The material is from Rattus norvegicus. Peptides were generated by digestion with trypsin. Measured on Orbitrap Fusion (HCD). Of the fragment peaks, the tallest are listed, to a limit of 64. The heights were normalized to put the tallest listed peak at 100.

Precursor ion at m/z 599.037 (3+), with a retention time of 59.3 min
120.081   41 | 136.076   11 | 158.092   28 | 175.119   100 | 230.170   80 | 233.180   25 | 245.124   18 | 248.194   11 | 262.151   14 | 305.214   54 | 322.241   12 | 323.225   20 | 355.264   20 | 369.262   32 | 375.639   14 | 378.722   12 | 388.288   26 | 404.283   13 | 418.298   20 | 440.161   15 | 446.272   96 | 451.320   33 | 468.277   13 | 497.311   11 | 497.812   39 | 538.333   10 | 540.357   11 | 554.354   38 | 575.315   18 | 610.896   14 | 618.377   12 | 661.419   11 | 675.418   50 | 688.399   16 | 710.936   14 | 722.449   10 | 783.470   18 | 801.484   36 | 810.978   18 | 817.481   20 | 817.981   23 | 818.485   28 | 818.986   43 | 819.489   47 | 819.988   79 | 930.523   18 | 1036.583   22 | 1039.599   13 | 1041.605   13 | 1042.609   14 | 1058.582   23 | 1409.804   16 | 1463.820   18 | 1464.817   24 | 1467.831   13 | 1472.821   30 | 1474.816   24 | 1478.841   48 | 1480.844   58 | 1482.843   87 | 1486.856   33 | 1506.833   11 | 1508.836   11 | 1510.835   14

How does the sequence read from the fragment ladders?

Precursor: m/z 599.037; charge: 3+; neutral mass: 1794.089 Da.

y ladder, read from the C-terminal end, beginning with water plus a proton (19.018):
y1 175.119: +156.101 = R
y2 262.151: +87.032 = S
y4 446.272: +184.121 = possibly A + L/I
y5 575.315: +129.043 = E
y6 688.399: +113.084 = L/I
y7 801.484: +113.085 = L/I
y8 930.523: +129.039 = E
y9 1058.582: +128.059 = Q
Delta (MH+ - last y): 736.51 = K(+304.21) with the terminal +304.21

That gives (+304.21)-K(+304.21)QELLE<184.121>SR; these steps do not settle the rest. Each L may be isoleucine.

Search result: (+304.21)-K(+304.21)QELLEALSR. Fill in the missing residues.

AL accounts for the 184.121 gap (calc. 184.121).
Calculated mass 1794.086 Da; observed 1794.089 Da.

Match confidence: almost certain
Identified fragments: y1-NH3 at 158.092, y1 at 175.119, y2-NH3 at 245.124, y2 at 262.151, whole tag at 305.214, b1 2+ at 369.262, y4 at 446.272, b3 2+ at 497.812, b4 2+ at 554.354, y5 at 575.315, b5 2+ at 610.896, b6 2+ at 675.418, y6 at 688.399, b7 2+ at 710.936, y7-H2O at 783.470, y7 at 801.484, y8 at 930.523, y9 at 1058.582